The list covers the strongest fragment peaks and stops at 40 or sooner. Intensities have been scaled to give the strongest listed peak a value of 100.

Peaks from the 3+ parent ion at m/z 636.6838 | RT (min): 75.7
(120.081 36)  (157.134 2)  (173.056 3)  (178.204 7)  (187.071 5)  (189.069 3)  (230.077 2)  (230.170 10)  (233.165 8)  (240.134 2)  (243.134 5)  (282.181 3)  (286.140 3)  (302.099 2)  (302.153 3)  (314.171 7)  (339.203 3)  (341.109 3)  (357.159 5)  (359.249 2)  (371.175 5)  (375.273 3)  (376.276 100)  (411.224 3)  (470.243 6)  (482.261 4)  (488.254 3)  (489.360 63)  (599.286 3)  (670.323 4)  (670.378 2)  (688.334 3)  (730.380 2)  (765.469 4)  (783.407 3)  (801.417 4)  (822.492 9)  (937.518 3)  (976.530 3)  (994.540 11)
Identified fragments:
mz,ion
376.276,y1
489.360,y2
765.469,y4
822.492,y5
937.518,y6
994.540,y7
189.069,b2
302.153,b3
488.254,b5
730.380,b7
801.417,b8
359.249,y1-NH3
976.530,y7-H2O
371.175,b4-H2O
470.243,b5-H2O
783.407,b8-H2O
173.056,internal GD
187.071,internal GE
230.077,internal GDG
243.134,internal LE
286.140,internal LGD
302.099,internal DGE
314.171,internal LEA
120.081,imm F
230.170,tag ion
Peptide call: MGISVLEALGDGEFIK(tmt) (0.99)
PTMs: a TMT 6/10/11-plex tag on K16; Formula: C83[13C]4H143N18[15N]O26S; Precursor error: +1.0 ppm; Matched intensity: 84%; Backbone bonds with an ion: 11 of 15; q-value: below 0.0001; Species: Mus musculus; Residues the ladder does not order: M1-G2, S4-V5, L6-E7, E13-F14

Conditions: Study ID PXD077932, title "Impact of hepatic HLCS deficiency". Sample organism: Mus musculus. Experimental condition: run type: fraction series; material: liver; genotype: Hlcs floxed; time: 24 h fasted; tmt mix: eGFP-injected control and iCre-injected Hlcs liver knockout; fraction: 3. Digestion protease: trypsin. Instrument: Orbitrap Fusion Lumos; fragmentation: HCD.